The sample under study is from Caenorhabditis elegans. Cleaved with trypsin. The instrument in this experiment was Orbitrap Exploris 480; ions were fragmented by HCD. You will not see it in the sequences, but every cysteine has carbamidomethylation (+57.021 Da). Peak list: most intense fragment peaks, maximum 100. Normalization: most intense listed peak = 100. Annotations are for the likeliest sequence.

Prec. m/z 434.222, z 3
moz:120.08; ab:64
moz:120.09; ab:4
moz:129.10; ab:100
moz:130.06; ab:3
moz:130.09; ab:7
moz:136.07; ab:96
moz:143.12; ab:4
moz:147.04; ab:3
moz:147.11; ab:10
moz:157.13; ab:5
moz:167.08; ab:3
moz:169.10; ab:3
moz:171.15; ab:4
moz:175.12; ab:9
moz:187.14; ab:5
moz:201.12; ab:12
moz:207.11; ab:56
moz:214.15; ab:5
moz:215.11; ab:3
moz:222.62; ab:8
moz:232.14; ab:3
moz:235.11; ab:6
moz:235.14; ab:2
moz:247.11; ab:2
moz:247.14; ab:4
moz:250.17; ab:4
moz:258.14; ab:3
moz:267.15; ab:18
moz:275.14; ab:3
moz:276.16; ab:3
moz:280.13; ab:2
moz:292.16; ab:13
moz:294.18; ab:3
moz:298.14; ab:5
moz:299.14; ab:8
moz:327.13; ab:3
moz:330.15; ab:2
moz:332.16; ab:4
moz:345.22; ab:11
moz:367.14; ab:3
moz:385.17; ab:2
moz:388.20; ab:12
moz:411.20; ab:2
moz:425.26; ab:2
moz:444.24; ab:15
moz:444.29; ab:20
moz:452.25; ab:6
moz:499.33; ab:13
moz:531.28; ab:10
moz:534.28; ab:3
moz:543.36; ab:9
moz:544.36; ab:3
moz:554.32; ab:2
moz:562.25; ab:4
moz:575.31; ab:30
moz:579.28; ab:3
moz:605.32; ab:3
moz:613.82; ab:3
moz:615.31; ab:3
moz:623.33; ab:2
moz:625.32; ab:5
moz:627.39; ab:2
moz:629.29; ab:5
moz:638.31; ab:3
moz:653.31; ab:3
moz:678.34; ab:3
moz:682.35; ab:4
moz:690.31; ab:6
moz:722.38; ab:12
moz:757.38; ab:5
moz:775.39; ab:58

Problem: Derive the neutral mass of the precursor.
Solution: In daltons, 1299.644, from (m/z − 1.00728) × 3.

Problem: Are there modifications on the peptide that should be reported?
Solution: No, nothing to report.

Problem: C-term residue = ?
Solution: Lysine, written K.

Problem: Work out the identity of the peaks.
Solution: 147.11 y1, 276.16 y2, 444.24 y4, 222.62 y4 2+, 531.28 y5, 678.34 y6, 775.39 y7, 388.20 y7 2+, 452.25 y8 2+, 615.31 y10 2+, 235.11 b2, 129.10 y1-H2O, 130.09 y1-NH3, 258.14 y2-H2O, 130.06 y2-NH3 2+, 757.38 y7-H2O, 207.11 a2, 169.10 int. PA, 280.13 int. PAE-H2O, 292.16 int. YK, 298.14 int. PAE, 299.14 int. YY-CO, 327.13 int. YY, 332.16 int. PFS, 629.29 int. PFSPAE, 120.08 Imm-F, 136.07 Imm-Y

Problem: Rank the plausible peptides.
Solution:
1) AYYKPFSPAEK	very strong

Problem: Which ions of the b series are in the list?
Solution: b2.